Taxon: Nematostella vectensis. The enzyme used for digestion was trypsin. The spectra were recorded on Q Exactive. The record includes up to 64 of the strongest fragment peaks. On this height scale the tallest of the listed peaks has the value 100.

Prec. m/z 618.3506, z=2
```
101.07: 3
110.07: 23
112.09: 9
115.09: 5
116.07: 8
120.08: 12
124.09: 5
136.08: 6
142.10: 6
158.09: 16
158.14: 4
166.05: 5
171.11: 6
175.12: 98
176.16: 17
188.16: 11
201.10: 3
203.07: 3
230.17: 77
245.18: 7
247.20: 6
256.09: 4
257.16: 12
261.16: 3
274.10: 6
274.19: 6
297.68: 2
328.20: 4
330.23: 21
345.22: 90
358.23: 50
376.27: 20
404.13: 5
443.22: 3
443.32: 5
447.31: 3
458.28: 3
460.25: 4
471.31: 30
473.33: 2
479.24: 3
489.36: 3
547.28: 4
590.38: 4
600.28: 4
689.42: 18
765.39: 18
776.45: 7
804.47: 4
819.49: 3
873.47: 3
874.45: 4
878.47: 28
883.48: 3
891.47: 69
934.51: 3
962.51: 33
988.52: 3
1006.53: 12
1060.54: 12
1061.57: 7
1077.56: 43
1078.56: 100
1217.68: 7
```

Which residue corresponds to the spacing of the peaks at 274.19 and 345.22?
Peak-to-peak difference 71.03; matches alanine (A), residue mass 71.04.

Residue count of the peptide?
Peptide length = 9 residues.

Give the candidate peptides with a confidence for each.
1. (+229.16)-QLFASDAVR: 0.99

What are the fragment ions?
101.07 -> imm Q; 112.09 -> imm R-NH3; 120.08 -> imm F; 158.09 -> y1-NH3; 171.11 -> internal AV; 175.12 -> y1; 203.07 -> internal SD; 230.17 -> whole tag; 256.09 -> internal ASD-H2O; 257.16 -> y2-NH3; 261.16 -> internal LF; 274.10 -> internal ASD; 274.19 -> y2; 328.20 -> y3-NH3; 330.23 -> a1; 345.22 -> y3; 358.23 -> b1; 443.22 -> y4-NH3; 443.32 -> a2; 460.25 -> y4; 471.31 -> b2; 547.28 -> y5; 590.38 -> a3; 689.42 -> b4; 765.39 -> y7; 776.45 -> b5; 873.47 -> b6-H2O; 874.45 -> b6-NH3; 878.47 -> y8; 891.47 -> b6; 934.51 -> a7; 962.51 -> b7; 1061.57 -> b8

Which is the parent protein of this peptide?
VWFA domain-containing protein (NEMVEDRAFT_v1g207953, A7S7E3), residues 2488 to 2496.

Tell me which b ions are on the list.
b1, b2, b4, b5, b6, b7 and b8.

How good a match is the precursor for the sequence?
m/z calculated: 618.3509. Resulting error: -0.5 ppm.

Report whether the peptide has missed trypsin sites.
The peptide contains none.